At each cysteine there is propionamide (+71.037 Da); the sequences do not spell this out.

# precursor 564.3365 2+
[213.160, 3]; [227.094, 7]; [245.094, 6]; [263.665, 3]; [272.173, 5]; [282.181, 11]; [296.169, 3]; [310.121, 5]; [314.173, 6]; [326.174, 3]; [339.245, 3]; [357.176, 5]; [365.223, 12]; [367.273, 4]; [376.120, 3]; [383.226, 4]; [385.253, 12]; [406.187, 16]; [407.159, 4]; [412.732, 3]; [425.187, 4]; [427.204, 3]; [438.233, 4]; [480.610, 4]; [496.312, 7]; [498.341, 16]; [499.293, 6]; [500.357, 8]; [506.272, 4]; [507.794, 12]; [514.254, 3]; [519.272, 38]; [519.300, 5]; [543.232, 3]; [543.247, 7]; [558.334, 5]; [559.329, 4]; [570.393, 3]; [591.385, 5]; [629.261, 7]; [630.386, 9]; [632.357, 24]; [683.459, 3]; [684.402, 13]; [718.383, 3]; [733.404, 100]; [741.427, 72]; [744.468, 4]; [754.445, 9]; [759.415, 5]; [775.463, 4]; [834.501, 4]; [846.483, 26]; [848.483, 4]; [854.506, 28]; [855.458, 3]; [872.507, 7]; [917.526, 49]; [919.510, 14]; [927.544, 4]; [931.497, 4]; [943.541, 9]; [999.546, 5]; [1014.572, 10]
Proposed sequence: LPAITILGCR (confidence 99%)
Chemical formula: C50H90N14O13S | Calculated monoisotopic mass: 1126.6533 Da | Share of listed intensity explained: 44% | Bonds covered: 7 of 9 | Protein match: Mannose-1-phosphate guanylyltransferase regulatory subunit alpha (GMPPA, Q96IJ6) | Location: 381-390 | Neutral mass: 1126.658 Da
Fragment assignments: 406.187 is y3 +GCR | 519.272 is y4 +L | 632.357 is y5 +I | 733.404 is y6 +T | 846.483 is y7 +I | 917.526 is y8 +A | 1014.572 is y9 +P | 507.794 is y9(2+) | 282.181 is b3 +LPA | 496.312 is b5 +IT | 591.385 is b6-H2O | 383.226 is PAIT internal

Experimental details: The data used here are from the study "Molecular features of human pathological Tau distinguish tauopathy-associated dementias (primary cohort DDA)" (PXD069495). The biological source of the sample is Homo sapiens. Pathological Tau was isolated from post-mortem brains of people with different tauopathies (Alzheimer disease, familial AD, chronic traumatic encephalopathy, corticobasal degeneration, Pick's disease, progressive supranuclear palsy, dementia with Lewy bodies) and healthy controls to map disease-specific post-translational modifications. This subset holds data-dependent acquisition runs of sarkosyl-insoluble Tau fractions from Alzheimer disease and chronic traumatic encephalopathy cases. Sample conditions: material: cerebral cortex; clinical group: Alzheimer disease; extract: sarkosyl-insoluble fraction. Enzyme used for proteolysis: trypsin. Acquisition instrument: timsTOF Pro.